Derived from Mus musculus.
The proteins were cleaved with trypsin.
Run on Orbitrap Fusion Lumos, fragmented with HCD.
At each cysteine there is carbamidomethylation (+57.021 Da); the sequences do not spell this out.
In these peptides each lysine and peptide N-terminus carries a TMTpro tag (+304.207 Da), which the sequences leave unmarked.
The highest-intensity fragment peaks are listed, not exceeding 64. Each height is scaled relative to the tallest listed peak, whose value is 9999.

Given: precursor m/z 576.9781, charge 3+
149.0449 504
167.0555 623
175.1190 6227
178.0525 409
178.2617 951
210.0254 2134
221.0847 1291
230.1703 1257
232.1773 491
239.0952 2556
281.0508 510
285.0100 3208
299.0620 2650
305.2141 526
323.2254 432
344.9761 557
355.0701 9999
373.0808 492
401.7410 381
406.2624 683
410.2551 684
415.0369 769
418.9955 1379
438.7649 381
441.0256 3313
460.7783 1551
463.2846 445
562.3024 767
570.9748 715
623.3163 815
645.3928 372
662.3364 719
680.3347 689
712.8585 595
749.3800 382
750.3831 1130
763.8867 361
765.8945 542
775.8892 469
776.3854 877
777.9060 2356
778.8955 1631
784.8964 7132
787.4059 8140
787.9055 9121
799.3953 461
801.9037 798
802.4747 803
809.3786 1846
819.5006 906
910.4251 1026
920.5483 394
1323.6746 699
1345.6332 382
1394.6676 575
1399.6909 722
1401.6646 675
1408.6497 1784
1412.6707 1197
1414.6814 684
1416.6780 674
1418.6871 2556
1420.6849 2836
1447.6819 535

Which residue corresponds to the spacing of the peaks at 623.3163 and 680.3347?
The residue matching the gap of 57.0184 is glycine (G), residue mass 57.0215.

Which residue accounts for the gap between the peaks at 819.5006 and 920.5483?
Gap: 101.0477 | Match: threonine (T) | Residue mass: 101.0477

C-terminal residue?
Arginine, symbol R.

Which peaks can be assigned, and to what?
mz,ion
175.12,y1 +R
819.50,y4 +PKN(deam)
410.26,y4++
920.55,y5 +T
460.78,y5++
1323.67,y9
662.34,y9++
406.26,b1 +T
463.28,b2 +G
623.32,b3 +C
680.33,b4 +G
809.38,b5 +E
910.43,b6 +T
777.91,b9++ +PKN(deam)
802.47,y4-NH3
401.74,y4-NH3++
570.97,precursor-H2O+++
645.39,internal PKN(deam)
305.21,whole tag

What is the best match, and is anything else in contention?
TGCGETPKN(deam)R (99%)

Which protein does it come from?
Sarcalumenin (Srl, Q7TQ48), residues 459 to 468.

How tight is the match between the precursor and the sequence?
+0.2 ppm, based on a calculated m/z of 576.9780.

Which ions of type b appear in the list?
b1, b2, b3, b4, b5, b6 and b9.

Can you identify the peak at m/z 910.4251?
It is b6 at m/z 910.4251: the first 6 residues (TGCGET), charge 1+.